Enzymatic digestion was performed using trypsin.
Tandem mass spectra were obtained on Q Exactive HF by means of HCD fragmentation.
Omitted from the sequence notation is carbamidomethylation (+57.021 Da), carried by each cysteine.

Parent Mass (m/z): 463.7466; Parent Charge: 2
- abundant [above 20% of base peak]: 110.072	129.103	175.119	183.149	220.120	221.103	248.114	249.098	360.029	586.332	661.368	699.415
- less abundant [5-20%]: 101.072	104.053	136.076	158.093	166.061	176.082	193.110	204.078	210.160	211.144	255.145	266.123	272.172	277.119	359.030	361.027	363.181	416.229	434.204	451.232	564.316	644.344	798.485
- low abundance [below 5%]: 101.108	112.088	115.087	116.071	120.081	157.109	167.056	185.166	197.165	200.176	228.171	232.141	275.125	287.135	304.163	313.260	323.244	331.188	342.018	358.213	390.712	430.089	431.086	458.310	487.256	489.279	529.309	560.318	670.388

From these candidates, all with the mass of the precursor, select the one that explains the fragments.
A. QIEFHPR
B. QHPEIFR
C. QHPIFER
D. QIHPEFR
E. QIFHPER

The answer is C.

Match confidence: 99%
Fragment ions:
  175.119 y1
  304.163 y2
  451.232 y3
  564.316 y4
  661.368 y5
  331.188 y5^2
  266.123 b2
  363.181 b3
  157.109 y1-H2O
  158.093 y1-NH3
  287.135 y2-NH3
  434.204 y3-NH3
  644.344 y5-NH3
  390.712 y6-H2O^2
  248.114 b2-H2O
  249.098 b2-NH3
  101.072 a1
  358.213 int(PIF)
  487.256 int(PIFE)
  110.072 Imm-H
  112.088 Imm-R-NH3
  120.081 Imm-F